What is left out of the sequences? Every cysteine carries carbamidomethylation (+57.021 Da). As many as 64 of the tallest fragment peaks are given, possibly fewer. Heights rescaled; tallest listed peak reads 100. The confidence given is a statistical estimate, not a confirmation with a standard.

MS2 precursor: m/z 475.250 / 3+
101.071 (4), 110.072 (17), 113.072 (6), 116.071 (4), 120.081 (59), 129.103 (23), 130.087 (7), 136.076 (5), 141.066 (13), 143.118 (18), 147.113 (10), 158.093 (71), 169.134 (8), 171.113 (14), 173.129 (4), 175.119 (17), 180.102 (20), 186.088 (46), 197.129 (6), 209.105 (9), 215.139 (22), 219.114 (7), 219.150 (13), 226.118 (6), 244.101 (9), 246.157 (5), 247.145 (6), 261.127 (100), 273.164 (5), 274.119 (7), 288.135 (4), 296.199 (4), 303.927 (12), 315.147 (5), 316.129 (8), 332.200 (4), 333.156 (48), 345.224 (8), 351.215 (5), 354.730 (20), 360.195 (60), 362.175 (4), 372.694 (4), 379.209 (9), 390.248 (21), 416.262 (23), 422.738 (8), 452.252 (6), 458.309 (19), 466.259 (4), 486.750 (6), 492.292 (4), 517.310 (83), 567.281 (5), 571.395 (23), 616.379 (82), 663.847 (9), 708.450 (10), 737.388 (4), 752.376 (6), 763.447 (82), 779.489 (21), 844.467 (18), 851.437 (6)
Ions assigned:
- 101.071: Imm-Q
- 110.072: Imm-H
- 120.081: Imm-F
- 129.103: y1-H2O
- 130.087: y1-NH3
- 147.113: y1
- 360.195: y7-H2O 2+
- 372.694: b7 2+
- 452.252: y4
- 486.750: b9 2+
- 567.281: y5
- 663.847: y12 2+
- 737.388: y7
- 851.437: y8
First choice: PPQLHNGLDFSAK
Estimated confidence: 99%
Mods: none
Cleavages seen: 7 of 12
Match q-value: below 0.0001
Protein: Phosphoenolpyruvate carboxykinase, cytosolic [GTP] (Pck1, Q9Z2V4)
Neutral mass: 1422.728 Da
Another precursor seems to contribute: AVAHILGIR/2 at m/z 475.30, with b2 171.113, y1 175.119, y3 345.224, b4 379.209, y4 458.309, b5 492.292, y5 571.395, y6 708.450, y7 779.489

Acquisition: The sample comes from Mus musculus. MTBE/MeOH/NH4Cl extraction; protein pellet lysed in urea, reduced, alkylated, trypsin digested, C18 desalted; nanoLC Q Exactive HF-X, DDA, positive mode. The sample: genotype: wild type; health: healthy. Proteins were proteolysed with trypsin. Acquisition: HCD on Q Exactive HF-X.